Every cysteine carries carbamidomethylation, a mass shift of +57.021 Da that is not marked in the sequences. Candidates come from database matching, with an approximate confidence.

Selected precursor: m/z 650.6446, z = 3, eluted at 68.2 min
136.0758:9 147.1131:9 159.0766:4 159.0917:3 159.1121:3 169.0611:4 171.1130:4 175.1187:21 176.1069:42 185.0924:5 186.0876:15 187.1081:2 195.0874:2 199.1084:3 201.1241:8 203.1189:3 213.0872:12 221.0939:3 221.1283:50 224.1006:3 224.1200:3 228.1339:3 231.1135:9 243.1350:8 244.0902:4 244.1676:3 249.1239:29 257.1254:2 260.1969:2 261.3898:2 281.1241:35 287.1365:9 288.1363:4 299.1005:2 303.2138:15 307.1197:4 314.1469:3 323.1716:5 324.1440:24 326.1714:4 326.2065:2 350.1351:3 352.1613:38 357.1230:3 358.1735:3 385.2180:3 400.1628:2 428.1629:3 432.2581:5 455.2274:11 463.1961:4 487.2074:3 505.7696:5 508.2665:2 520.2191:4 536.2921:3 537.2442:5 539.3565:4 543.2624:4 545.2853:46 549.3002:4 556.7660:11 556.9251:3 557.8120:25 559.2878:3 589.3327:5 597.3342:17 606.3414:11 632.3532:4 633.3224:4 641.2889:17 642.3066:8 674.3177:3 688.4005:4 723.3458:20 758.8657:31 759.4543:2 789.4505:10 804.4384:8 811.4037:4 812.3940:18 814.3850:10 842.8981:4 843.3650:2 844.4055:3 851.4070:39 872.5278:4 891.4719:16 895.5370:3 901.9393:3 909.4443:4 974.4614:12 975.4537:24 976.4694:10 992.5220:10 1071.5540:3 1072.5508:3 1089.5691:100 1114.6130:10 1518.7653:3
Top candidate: FTGQAGN[Ammonia-loss]AMPTSCVLEKR
Est. probability: 0.70
Neutral mass: 1948.912 Da
Ion assignments: 159.08 int. TG; 169.06 int. N[Ammonia-loss]A; 171.11 int. PT-CO; 175.12 y1; 186.09 int. GQ; 199.11 int. PT; 221.13 a2; 231.11 b2-H2O; 243.14 int. LE; 249.12 b2; 257.13 int. GQA; 287.14 int. TGQ; 288.14 b3-H2O; 303.21 y2; 314.15 int. GQAG; 357.12 int. GN[Ammonia-loss]AM; 358.17 int. TGQA; 432.26 y3; 545.29 y9^2; 723.35 y13^2; 758.87 y14^2; 804.44 y6; 814.39 y15-NH3^2; 842.90 y16-NH3^2; 851.41 y16^2; 891.47 y7; 901.94 y17^2; 992.52 y8; 1071.55 y9-H2O; 1072.55 y9-NH3; 1089.57 y9

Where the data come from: The sample material stems from Nematostella vectensis. Proteolytic enzyme: trypsin. Instrument: Q Exactive (fragmentation by HCD).